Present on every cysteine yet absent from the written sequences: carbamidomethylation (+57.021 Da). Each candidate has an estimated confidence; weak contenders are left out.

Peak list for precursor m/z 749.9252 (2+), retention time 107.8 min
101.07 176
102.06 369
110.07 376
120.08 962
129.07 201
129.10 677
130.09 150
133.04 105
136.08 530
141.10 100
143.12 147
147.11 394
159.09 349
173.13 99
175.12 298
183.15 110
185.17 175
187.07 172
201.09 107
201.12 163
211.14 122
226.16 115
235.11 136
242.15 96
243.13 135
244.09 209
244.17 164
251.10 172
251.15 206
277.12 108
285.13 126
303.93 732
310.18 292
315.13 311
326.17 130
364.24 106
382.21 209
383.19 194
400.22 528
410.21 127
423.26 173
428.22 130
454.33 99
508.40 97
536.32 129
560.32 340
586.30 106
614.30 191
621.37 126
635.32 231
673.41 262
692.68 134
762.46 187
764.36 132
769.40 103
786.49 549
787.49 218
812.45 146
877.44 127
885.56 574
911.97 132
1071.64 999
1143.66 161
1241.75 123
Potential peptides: {"AGEGLWVILHLYK": 0.99}
Mods: none | Molecular formula: C73H111N17O17 | Precursor error: +1.0 ppm | Share of listed intensity explained: 58% | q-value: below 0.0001 | Source protein: Phosducin-like protein 3 (Pdcl3, Q8BVF2) | Protein positions: 110-122 | Species: Mus musculus | Measured neutral mass: 1497.836 Da | Residues whose order the peaks leave open: A1-G2
What each peak is: 1071.64 = y8 | 129.10 = y1-18 | 885.56 = y7 | 786.49 = y6 | 136.08 = immonium Y | 400.22 = a5 | 147.11 = y1 | 110.07 = immonium H | 102.06 = immonium E | 159.09 = immonium W | 560.32 = y4 | 315.13 = b4 | 310.18 = y2 | 673.41 = y5 | 244.09 = internal-GEG | 251.15 = internal-LH | 129.07 = b2 | 614.30 = b6 | 101.07 = a2 | 423.26 = y3 | 187.07 = internal-GE | 130.09 = y1-17 | 428.22 = b5 | 536.32 = y8^2 | 410.21 = b5-18 | 621.37 = y10^2 | 1241.75 = y10 | 586.30 = a6 | 364.24 = internal-ILH

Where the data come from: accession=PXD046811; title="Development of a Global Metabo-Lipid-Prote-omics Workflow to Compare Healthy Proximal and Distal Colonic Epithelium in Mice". Origin (species): Mus musculus. Conditions of this sample: genotype: wild type; health: healthy. Protein cleavage by trypsin. Fragmentation by HCD; spectra measured on Q Exactive HF-X.